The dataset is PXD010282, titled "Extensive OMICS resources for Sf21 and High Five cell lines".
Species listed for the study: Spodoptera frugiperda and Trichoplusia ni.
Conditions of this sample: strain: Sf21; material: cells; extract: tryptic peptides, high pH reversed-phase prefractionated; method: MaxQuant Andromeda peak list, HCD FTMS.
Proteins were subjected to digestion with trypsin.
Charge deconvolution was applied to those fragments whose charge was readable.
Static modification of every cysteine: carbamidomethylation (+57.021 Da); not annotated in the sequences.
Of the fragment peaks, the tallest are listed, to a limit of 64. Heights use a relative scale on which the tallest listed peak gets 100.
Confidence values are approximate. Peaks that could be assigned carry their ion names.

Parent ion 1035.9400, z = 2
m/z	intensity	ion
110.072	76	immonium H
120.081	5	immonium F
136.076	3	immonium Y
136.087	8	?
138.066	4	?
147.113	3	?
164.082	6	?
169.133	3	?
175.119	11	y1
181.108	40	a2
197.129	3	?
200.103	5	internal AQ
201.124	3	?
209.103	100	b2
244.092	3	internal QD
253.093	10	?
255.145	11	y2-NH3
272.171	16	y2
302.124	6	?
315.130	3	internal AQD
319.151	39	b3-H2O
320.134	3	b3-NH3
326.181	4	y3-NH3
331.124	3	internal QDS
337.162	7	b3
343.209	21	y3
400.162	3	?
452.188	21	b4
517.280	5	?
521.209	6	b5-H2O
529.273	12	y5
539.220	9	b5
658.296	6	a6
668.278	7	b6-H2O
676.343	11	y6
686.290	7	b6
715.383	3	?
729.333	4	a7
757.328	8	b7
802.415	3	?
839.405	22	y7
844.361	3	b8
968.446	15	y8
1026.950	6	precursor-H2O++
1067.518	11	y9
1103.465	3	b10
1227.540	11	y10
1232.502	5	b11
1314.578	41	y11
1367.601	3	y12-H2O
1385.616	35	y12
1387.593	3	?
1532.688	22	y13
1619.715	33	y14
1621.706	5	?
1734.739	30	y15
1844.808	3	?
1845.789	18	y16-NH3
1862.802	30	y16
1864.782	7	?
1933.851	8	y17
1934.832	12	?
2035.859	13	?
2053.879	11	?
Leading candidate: HAQDSFASCVEYFGEAPR
Reliability: fairly confident, 90%
Mods: only the fixed ones
Monoisotopic mass: 2069.8901 Da
Precursor error: -11.9 ppm
Explained intensity: 87%
Cleavages seen: 16 of 17
Precursor neutral mass: 2069.865 Da